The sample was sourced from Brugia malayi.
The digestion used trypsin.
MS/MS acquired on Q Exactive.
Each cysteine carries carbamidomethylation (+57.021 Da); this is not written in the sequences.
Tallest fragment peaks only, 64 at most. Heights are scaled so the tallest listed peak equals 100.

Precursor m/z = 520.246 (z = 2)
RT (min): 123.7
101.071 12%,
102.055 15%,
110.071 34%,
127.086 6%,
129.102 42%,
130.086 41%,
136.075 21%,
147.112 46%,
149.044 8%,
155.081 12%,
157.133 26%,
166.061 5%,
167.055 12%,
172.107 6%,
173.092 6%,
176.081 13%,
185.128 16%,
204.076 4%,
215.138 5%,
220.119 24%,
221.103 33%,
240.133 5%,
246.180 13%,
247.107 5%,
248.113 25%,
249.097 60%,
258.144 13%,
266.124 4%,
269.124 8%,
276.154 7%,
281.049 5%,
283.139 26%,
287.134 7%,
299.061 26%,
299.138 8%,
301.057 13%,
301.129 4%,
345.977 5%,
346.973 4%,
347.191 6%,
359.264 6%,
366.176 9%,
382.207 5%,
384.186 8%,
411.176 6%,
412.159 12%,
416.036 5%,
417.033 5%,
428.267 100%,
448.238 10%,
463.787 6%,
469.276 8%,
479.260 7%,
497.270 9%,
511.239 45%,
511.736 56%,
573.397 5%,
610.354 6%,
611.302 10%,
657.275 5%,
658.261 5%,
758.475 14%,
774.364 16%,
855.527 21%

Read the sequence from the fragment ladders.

Taking the precursor at m/z 520.246 with its charge of 2+, we get a neutral mass of 1038.477 Da.

y series read C-terminus first; origin at water plus a proton (19.018):
y1 147.112: +128.094 = K
y2 276.154: +129.042 = E
y3 347.191: +71.037 = A
y4 448.238: +101.047 = T
y5 611.302: +163.064 = Y
y6 774.364: +163.062 = Y
What is left from the last y ion to MH+: 265.12 = possibly H + Q

Result: [265.12]YYTAEK, incomplete where a mass is shown.

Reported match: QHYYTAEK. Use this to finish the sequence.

265.12 Da is QH, whose residues add up to 265.117.
Whole peptide: calculated 1038.477 Da, measured 1038.477.

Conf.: very strong, 99%
Fragment assignments:
  101.071 a1
  102.055 E immonium
  110.071 H immonium
  129.102 y1-H2O
  130.086 y1-NH3
  136.075 Y immonium
  147.112 y1
  155.081 int TA-H2O
  173.092 int TA
  248.113 b2-H2O
  249.097 b2-NH3
  258.144 y2-H2O
  266.124 b2
  276.154 y2
  301.129 int HY
  347.191 y3
  411.176 b3-H2O
  412.159 b3-NH3
  448.238 y4
  511.239 p-H2O 2+
  511.736 p-NH3 2+
  611.302 y5
  774.364 y6
Likely also present: IAPGQTLIVK (2+), giving b2 185.128, y2 246.180, y3 359.264, y5 573.397, y7 758.475, y8 855.527